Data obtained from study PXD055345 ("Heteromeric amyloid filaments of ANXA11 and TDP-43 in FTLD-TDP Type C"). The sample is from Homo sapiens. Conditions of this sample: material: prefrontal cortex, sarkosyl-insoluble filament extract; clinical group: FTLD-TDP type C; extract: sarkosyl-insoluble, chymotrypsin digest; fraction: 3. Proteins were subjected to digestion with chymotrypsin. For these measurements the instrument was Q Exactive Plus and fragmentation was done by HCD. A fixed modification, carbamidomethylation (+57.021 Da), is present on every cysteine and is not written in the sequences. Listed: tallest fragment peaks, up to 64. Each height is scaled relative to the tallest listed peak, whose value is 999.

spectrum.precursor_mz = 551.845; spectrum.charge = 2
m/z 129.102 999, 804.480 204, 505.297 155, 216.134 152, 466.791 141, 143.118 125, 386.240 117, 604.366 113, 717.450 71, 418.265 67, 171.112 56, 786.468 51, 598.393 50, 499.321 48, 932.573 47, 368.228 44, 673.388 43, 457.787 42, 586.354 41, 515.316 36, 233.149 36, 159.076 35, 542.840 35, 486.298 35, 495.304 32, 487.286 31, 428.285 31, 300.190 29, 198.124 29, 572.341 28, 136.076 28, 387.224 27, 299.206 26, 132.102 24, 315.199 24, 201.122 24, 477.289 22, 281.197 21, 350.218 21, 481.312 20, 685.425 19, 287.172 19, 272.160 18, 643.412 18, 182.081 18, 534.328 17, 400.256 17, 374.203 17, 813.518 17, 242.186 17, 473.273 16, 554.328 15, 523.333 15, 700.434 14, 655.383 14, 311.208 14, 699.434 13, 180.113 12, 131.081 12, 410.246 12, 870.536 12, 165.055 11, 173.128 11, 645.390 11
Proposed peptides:
1) GLKSLVSKGTL, probability 0.50
2) GIKSLVSKGTL, probability 0.50
Assigned peaks for the first candidate: 804.480 is y8, 505.297 is y5, 216.134 is internal KS, 466.791 is y9 2+, 143.118 is a2, 386.240 is b4, 604.366 is y6, 717.450 is y7, 418.265 is y4, 171.112 is b2, 786.468 is y8-H2O, 598.393 is b6, 499.321 is b5, 932.573 is y9, 368.228 is b4-H2O, 457.787 is y9-H2O 2+, 586.354 is y6-H2O, 233.149 is y2, 159.076 is internal GT, 542.840 is parent-H2O 2+, 486.298 is b10 2+, 487.286 is y5-H2O, 428.285 is internal KSLV, 300.190 is internal SLV, 198.124 is internal KS-H2O, 387.224 is internal SLVS, 299.206 is b3, 132.102 is y1, 315.199 is internal VSK, 201.122 is internal SL, 477.289 is b10-H2O 2+, 281.197 is b3-H2O, 350.218 is y7-H2O 2+, 481.312 is b5-H2O, 685.425 is b7, 287.172 is internal KGT, 272.160 is y3-H2O, 400.256 is y4-H2O, 374.203 is internal SKGT, 813.518 is b8, 242.186 is internal LK, 523.333 is y10 2+, 699.434 is y7-H2O, 131.081 is internal GT-CO, 870.536 is b9, 173.128 is internal SL-CO